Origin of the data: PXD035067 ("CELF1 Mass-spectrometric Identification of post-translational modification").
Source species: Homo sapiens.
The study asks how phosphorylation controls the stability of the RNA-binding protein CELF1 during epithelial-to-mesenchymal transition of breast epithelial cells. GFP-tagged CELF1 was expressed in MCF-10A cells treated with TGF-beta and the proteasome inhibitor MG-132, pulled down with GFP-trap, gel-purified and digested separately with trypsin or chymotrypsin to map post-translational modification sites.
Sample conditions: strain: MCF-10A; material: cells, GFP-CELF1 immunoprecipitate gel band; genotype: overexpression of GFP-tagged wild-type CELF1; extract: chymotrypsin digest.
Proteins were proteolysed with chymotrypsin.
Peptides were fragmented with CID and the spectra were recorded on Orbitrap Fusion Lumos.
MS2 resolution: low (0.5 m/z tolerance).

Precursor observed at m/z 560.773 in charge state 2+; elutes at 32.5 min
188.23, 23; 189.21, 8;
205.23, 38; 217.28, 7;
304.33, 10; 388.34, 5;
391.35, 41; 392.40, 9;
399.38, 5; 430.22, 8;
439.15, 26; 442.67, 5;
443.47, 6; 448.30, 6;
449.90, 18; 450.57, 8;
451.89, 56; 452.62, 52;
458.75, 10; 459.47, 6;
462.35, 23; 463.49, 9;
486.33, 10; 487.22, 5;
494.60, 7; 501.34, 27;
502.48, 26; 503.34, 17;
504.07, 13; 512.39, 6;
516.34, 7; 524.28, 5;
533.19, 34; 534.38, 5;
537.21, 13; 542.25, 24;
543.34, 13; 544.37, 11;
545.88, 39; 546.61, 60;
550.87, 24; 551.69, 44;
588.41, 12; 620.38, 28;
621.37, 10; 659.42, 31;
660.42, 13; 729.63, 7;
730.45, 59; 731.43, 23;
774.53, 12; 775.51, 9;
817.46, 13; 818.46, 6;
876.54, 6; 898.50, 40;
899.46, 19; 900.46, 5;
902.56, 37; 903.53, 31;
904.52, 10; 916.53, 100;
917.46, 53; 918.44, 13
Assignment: MQQISAASVW, probability 99%
Theoretical neutral mass: 1119.5383 Da | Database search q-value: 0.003 | Protein's organism: Homo sapiens | Measured neutral mass: 1119.531 Da | Order taken from the database: M1-Q3
Ions assigned:
b9 916.53
b7 730.45
b9 isotope 917.46
prec-H2O²⁺ 551.69
y3 391.35
b9-H2O 898.50
y1 205.23
y5 533.19
b6 659.42
y6 620.38
b4 501.34
y4 462.35
b7 isotope 731.43
b9-H2O isotope 899.46
b6 isotope 660.42
b8 817.46
b5 588.41
y2 304.33
y6 isotope 621.37
y4 isotope 463.49
y3 isotope 392.40
b8 isotope 818.46
b3 388.34
y5 isotope 534.38